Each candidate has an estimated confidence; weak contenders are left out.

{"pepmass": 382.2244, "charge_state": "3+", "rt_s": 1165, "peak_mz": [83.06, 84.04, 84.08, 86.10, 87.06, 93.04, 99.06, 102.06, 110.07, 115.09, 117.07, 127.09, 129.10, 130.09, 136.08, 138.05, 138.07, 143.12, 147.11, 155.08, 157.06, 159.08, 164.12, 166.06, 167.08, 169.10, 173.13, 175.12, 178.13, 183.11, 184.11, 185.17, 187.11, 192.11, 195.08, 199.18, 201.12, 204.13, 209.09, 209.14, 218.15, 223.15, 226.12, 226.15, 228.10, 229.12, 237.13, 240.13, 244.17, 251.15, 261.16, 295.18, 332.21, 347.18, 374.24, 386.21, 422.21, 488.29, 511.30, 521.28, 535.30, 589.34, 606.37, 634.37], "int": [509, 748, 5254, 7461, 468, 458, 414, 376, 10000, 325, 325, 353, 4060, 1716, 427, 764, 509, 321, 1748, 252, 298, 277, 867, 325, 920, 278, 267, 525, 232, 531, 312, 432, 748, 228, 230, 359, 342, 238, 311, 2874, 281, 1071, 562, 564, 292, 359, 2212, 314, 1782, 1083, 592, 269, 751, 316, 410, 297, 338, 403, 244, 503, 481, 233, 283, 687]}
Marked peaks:
147.11 y1+
261.16 y2+
374.24 y3+
511.30 y4+
237.13 b2+
521.28 b5+
634.37 b6+
386.21 b7++
129.10 y1-H2O+
130.09 y1-NH3+
332.21 b3-H2O+
209.14 a2+
606.37 a6+
223.15 IH-CO internal
251.15 IH internal
422.21 GNIH internal
84.08 K-NH3 immonium
86.10 L/I immonium
87.06 N immonium
110.07 H immonium
Peptide call: HVLGNIHINK
Assignment confidence: very high
Alternatives: nothing close
Theoretical neutral mass: 1143.6513 Da
Mass error: +0.1 ppm
Explained intensity: 68%
Cleavages seen: 6 of 9
Observed mass: 1143.651 Da

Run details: The sample was obtained from Priestia megaterium NBRC 15308 = ATCC 14581. Proteomic analysis of Priestia megaterium cells on a Q Exactive mass spectrometer. Sample details: strain: NBRC 15308 (ATCC 14581). The enzyme used for digestion was trypsin. Instrument = Q Exactive.